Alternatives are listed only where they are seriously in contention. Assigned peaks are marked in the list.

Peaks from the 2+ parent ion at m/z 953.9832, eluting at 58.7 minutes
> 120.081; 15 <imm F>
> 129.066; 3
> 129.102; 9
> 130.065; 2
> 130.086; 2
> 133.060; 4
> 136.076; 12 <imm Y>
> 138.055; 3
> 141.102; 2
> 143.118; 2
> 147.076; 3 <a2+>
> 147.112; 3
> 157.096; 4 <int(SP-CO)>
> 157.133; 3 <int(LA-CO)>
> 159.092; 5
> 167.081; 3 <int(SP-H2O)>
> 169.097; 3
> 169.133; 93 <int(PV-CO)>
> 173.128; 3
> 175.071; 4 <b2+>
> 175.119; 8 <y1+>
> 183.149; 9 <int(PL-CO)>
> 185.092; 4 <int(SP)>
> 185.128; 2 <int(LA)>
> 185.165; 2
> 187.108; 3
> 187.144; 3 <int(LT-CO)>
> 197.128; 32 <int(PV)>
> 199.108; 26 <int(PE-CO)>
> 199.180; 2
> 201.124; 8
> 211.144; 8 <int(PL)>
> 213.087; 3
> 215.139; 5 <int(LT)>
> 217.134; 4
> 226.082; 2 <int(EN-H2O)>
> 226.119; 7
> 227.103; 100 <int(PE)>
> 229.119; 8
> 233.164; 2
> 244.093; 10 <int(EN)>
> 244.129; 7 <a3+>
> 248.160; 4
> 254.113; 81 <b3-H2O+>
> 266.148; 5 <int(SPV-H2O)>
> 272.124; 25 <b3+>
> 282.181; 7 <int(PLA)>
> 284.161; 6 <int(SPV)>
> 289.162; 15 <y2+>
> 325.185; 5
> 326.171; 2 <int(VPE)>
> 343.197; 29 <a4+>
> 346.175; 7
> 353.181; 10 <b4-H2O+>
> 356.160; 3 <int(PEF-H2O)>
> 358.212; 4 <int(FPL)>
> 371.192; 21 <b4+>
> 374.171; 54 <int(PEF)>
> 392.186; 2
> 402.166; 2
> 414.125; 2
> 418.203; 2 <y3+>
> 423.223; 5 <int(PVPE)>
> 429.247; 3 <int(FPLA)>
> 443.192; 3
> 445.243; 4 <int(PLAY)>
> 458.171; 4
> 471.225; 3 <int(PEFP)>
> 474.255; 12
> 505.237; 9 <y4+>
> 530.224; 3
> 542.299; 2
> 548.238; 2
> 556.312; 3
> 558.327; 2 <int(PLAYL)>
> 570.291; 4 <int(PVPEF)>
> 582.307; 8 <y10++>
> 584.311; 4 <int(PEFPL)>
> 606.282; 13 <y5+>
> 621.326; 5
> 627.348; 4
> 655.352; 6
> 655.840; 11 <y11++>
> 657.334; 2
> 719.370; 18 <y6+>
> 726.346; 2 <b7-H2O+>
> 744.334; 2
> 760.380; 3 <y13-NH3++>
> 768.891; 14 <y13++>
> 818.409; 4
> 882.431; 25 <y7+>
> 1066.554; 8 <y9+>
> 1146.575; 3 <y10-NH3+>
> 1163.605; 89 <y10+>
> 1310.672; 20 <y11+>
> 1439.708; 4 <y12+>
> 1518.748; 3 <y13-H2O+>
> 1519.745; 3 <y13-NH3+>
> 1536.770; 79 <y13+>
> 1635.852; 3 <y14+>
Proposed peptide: SSPVPEFPLAYLTSENR
Assignment confidence: 0.99
PTMs: none
Formula: C86H131N21O28
Mass error: +2.4 ppm
Intensity explained: 86%
Species: Mus musculus
Precursor neutral mass: 1905.952 Da
Peptide ends: one end was not made by the enzyme
Order taken from the database: L9-A10

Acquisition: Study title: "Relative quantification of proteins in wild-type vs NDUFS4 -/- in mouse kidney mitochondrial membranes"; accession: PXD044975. Sample from Mus musculus. Protein digestion was performed with trypsin. Instrument used: Q Exactive HF. Fragmentation used: HCD.